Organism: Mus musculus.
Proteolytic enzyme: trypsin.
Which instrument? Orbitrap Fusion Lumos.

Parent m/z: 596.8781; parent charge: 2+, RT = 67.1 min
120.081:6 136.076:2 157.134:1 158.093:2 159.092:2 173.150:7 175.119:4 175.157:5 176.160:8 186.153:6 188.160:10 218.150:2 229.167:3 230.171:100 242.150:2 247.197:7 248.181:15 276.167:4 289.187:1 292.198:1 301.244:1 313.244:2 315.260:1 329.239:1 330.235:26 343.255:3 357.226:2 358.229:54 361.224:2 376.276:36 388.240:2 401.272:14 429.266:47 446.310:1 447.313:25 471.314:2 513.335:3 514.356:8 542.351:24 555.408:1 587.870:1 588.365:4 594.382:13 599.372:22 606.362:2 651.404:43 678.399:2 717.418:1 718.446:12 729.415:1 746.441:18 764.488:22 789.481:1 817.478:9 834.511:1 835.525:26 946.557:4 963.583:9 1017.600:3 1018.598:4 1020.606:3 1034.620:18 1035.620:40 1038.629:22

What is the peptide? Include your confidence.
[+229.1629]-QALGFAK[+229.1629]
Est. probability: 99%

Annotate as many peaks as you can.
230.171 = intact tag; 358.229 = b1; 429.266 = b2; 651.404 = y4; 376.276 = y1; 835.525 = y6; 330.235 = a1; 447.313 = y2; 542.351 = b3; 764.488 = y5; 599.372 = b4; 746.441 = b5; 401.272 = a2; 594.382 = y3; 718.446 = a5; 817.478 = b6; 514.356 = a3; 120.081 = F immonium; 588.365 = precursor-NH3 2+; 242.150 = internal ALG; 729.415 = b5-NH3; 789.481 = a6; 587.870 = precursor-H2O 2+

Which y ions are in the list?
y1, y2, y3, y4, y5 and y6.

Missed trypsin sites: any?
None were missed.

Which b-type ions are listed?
b1, b2, b3, b4, b5 and b6.

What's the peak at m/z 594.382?
m/z 594.382 is assigned as y3, that is, the last 3 residues (FAK), charge 1+.